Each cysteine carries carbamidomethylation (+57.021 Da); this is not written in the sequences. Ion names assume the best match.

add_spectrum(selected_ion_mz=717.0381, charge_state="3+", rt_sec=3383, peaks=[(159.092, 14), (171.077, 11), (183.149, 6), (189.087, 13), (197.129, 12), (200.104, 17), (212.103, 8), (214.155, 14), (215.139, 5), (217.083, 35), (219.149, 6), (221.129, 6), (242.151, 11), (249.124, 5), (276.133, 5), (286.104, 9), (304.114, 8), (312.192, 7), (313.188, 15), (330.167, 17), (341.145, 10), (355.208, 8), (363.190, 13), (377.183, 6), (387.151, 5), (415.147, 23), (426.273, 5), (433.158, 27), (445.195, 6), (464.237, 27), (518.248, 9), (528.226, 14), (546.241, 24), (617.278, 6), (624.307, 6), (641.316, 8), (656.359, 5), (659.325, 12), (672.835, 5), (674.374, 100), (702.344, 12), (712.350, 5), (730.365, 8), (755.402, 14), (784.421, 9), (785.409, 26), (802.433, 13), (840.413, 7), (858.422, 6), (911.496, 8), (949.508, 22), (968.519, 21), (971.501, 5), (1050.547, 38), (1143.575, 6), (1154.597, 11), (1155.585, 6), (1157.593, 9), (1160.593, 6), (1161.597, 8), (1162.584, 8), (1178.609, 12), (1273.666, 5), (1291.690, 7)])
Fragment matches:
363.190: y3
464.237: y4
674.374: y6
802.433: y7
949.508: y8
1050.547: y9
1178.609: y10
1291.690: y11
217.083: b2
304.114: b3
433.158: b4
546.241: b5
659.325: b6
730.365: b7
858.422: b8
971.501: b9
656.359: y6-H2O
784.421: y7-H2O
785.409: y7-NH3
1160.593: y10-H2O
286.104: b3-H2O
415.147: b4-H2O
528.226: b5-H2O
641.316: b6-H2O
712.350: b7-H2O
840.413: b8-H2O
189.087: a2
518.248: a5
197.129: IT-H2O internal
200.104: AQ internal
214.155: QL-CO internal
215.139: IT internal
221.129: TF-CO internal
242.151: QL internal
249.124: TF internal
276.133: FQ internal
312.192: PIT internal
313.188: IAQ internal
330.167: SEI internal
377.183: QTF internal
426.273: IIAQ internal
445.195: DSEI internal
1161.597: y10-H2O isotope
Top candidate: TDSEIIAQLQTFQPITSEK
Confidence: 0.99
Calculated mass: 2148.0950 Da; Matched intensity: 77%; Backbone bonds with an ion: 14 of 18; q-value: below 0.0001; Measured neutral mass: 2148.092 Da; Residues the ladder does not order: T1-D2, P14-I15, S17-K19

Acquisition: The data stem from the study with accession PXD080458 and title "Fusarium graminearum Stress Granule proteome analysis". The sample is from Fusarium graminearum. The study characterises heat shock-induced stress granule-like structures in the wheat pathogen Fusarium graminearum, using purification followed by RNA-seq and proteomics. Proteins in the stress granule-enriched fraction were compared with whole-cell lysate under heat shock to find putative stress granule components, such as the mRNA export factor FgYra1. Conditions of this sample: extract: stress granule-enriched fraction. Enzymatic digestion was performed using trypsin. Acquisition instrument: Q Exactive.